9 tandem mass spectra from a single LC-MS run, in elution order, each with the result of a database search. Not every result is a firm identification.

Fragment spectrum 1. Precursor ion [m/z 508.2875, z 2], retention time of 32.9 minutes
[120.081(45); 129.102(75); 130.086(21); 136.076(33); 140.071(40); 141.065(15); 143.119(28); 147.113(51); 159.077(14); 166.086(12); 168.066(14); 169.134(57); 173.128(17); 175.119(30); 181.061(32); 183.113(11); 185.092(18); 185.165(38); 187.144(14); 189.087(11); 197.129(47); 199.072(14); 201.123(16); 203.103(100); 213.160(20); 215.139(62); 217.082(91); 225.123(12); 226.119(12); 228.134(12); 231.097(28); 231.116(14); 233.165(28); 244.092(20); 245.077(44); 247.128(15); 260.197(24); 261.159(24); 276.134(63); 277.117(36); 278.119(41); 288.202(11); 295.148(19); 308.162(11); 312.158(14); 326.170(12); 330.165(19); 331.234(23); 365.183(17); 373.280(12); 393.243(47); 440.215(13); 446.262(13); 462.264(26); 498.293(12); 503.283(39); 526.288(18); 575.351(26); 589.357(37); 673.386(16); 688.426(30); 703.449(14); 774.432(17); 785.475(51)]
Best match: TEPVETVLK [leaning]
Peak annotations:
m/z 129.102: y1-H2O
m/z 130.086: y1-NH3
m/z 147.113: y1
m/z 203.103: a2
m/z 231.097: b2
m/z 260.197: y2
m/z 308.162: internal-EPV-H2O
m/z 312.158: internal-VET-H2O
m/z 326.170: internal-EPV
m/z 330.165: internal-VET
m/z 393.243: y7^2+
m/z 526.288: internal-PVETV
m/z 589.357: y5
m/z 688.426: y6
m/z 785.475: y7

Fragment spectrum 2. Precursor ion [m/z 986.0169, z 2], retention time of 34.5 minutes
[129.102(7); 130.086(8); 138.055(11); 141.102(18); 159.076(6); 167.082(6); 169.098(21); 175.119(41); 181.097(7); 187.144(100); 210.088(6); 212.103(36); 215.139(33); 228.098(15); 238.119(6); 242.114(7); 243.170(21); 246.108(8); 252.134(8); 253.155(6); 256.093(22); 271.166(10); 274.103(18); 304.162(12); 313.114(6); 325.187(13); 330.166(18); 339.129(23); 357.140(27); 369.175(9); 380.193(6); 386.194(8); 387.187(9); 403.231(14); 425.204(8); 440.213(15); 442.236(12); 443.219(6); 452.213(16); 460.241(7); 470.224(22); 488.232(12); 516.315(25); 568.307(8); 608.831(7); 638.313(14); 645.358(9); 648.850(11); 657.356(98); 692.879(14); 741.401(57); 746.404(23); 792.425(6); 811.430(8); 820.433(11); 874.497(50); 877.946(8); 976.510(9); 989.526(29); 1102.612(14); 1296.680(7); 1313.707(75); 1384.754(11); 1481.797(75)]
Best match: unknown

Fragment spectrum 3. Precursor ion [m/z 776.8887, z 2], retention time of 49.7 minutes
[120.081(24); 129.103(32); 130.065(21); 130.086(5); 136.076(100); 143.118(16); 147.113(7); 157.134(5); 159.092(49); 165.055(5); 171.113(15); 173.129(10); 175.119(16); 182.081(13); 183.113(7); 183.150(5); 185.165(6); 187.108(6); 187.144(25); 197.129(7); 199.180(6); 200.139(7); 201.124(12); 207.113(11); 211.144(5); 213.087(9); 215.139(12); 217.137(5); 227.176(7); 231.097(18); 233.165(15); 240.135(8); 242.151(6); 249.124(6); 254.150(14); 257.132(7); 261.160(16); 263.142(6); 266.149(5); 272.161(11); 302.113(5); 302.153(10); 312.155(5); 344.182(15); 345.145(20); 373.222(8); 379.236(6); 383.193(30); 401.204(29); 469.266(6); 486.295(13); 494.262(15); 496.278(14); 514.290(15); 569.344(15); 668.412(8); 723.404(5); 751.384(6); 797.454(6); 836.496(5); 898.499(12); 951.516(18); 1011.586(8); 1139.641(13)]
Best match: unidentified

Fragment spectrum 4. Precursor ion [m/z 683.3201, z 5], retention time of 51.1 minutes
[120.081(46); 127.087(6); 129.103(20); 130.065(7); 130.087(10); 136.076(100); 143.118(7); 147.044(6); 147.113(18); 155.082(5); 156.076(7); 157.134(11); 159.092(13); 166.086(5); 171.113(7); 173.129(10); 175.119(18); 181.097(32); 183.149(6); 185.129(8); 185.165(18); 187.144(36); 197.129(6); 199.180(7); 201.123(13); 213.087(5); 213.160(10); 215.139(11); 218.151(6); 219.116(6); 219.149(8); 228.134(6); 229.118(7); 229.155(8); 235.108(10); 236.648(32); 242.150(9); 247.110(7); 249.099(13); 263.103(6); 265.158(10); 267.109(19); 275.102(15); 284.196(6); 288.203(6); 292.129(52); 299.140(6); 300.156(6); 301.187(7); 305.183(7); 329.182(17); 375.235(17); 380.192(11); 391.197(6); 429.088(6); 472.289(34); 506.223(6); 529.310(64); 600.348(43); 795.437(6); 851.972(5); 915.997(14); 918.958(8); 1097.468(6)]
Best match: unidentified

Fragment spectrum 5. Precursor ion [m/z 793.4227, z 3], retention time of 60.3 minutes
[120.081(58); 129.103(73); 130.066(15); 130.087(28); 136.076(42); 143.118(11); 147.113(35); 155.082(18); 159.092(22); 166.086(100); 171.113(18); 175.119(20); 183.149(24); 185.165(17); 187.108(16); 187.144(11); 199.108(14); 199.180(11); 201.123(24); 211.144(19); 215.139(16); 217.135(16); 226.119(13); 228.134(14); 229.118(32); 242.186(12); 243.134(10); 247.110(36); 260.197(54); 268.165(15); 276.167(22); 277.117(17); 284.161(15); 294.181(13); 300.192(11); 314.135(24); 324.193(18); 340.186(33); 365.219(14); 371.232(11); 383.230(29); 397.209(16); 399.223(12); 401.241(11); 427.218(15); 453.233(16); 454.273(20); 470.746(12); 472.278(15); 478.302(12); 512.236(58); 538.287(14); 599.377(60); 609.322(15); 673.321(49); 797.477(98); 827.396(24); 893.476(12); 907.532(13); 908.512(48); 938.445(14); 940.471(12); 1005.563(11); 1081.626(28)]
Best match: none found

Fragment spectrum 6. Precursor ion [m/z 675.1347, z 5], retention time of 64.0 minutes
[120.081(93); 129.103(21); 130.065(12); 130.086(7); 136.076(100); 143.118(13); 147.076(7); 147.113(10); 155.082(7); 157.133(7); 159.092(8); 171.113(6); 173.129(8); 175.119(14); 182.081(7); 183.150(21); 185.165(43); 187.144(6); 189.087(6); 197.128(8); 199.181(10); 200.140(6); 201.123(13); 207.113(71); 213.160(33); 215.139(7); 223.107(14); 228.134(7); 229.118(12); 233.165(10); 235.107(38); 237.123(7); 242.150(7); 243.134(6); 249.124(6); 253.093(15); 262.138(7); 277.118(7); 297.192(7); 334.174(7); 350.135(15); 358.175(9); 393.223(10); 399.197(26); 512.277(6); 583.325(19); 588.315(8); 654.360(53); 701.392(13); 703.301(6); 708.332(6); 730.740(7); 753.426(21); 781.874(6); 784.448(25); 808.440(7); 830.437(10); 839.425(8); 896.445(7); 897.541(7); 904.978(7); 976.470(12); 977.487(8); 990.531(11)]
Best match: YAVEDFKEIDPIFGTM(ox)KDFENLVAAIHDK [fairly confident]
PTMs: oxidation on M16
Peak annotations:
m/z 120.081: immonium F
m/z 129.103: y1-H2O
m/z 130.086: y1-NH3
m/z 136.076: immonium Y
m/z 143.118: internal-AV-CO
m/z 147.113: y1
m/z 171.113: internal-AV
m/z 185.165: internal-LV-CO
m/z 200.140: internal-NL-CO
m/z 201.123: internal-VE-CO
m/z 207.113: a2
m/z 213.160: internal-LV
m/z 215.139: internal-EI-CO
m/z 228.134: internal-NL
m/z 229.118: internal-VE
m/z 235.107: b2
m/z 242.150: internal-VAA
m/z 243.134: internal-EI
m/z 249.124: internal-FE-CO
m/z 253.093: internal-HD
m/z 262.138: y2
m/z 277.118: internal-FE
m/z 334.174: b3
m/z 393.223: internal-AAIH
m/z 399.197: y3
m/z 512.277: y4
m/z 583.325: y5
m/z 654.360: y6
m/z 753.426: y7
m/z 976.470: y17^2+

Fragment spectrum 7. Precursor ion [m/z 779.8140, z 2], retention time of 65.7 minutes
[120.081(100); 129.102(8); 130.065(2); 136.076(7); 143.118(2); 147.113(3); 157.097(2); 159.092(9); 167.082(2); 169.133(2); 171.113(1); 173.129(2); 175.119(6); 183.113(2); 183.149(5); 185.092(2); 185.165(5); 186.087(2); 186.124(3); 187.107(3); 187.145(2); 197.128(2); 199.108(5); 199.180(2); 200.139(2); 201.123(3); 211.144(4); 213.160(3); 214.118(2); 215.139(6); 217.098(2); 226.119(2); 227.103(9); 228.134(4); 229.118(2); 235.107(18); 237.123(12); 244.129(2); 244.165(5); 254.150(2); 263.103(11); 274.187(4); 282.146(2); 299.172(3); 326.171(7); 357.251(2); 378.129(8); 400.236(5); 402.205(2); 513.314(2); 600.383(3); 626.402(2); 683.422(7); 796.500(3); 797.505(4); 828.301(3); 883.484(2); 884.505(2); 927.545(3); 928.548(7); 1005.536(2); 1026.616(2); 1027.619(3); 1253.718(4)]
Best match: unidentified
A peptide near this m/z would explain some peaks: VGFPEVMLGILPGAR, 2+, precursor 778.44. Ions: b2 157.097, y1 175.119, y5 513.314, y6 626.402, y7 683.422, y8 796.500, y9 927.545, y10 1026.616

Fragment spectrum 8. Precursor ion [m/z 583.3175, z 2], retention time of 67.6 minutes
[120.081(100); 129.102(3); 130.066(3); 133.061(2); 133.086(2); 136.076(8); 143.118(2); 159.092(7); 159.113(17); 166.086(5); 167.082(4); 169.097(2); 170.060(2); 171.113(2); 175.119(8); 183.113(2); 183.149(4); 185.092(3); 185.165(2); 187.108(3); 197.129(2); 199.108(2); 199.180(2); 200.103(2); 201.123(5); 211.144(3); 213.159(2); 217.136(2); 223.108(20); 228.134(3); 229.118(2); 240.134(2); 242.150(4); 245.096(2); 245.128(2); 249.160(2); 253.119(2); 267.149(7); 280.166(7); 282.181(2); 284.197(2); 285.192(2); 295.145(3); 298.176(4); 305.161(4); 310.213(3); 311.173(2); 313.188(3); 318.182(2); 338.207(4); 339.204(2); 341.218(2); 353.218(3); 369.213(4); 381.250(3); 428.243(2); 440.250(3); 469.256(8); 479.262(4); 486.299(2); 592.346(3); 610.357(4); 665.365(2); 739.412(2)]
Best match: not identified

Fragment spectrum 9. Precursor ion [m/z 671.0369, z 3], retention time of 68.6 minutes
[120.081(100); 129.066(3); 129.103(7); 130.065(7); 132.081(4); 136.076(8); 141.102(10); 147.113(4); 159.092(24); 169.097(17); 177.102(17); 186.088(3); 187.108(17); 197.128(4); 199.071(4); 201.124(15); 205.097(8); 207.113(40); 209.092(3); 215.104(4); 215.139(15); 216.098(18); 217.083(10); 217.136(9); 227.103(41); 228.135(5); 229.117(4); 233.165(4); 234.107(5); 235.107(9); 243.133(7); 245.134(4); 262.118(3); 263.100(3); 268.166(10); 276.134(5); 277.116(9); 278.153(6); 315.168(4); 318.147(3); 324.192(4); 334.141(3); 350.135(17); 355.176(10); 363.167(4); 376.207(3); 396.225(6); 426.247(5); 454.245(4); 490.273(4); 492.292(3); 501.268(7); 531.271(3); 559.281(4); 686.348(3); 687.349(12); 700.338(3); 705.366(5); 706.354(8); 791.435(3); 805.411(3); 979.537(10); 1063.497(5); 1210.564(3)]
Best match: MLLM(ox)MGLLLPLTYAMKR [doubtful]; else MLLMM(ox)GLLLPLTYAMKR [doubtful]
Same sequence; the site is what is uncertain.
Peak annotations under the best match:
m/z 136.076: immonium Y
m/z 217.136: a2
m/z 245.134: b2
m/z 376.207: y6-H2O^2+
m/z 490.273: y8^2+
m/z 979.537: y8

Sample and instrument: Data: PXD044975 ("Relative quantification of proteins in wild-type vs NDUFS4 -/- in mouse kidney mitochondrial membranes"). The biological source of the sample is Mus musculus. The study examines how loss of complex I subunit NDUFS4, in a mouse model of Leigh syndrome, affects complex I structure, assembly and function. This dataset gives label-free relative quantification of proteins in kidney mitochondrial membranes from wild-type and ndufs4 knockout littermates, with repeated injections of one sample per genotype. The sample: material: kidney mitochondrial membranes; genotype: wild type; health: healthy; time: age 4-5 weeks. Digestion enzyme: trypsin. These are HCD spectra acquired on Q Exactive HF.